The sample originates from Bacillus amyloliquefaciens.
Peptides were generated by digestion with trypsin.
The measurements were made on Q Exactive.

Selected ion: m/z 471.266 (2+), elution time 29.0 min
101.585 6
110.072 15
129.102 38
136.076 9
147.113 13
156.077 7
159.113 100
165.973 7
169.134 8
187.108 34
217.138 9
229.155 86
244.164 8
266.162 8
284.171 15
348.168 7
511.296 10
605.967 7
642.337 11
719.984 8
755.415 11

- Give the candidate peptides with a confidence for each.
  #1 SVLMLNHK: confident, 99%

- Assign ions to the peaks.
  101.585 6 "unassigned"
110.072 15 "immonium H"
129.102 38 "y1-H2O"
136.076 9 "unassigned"
147.113 13 "y1"
156.077 7 "unassigned"
159.113 100 "a2"
165.973 7 "unassigned"
169.134 8 "unassigned"
187.108 34 "b2"
217.138 9 "unassigned"
229.155 86 "unassigned"
244.164 8 "unassigned"
266.162 8 "y2-H2O"
284.171 15 "y2"
348.168 7 "unassigned"
511.296 10 "y4"
605.967 7 "unassigned"
642.337 11 "y5"
719.984 8 "unassigned"
755.415 11 "y6"

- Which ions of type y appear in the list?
  y1, y2, y4, y5 and y6.

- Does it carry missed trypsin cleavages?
  No missed sites.

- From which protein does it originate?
  BmyA protein (bmyA, Q70JZ8), residues 1026 to 1033; number of other genes with the same peptide: 3.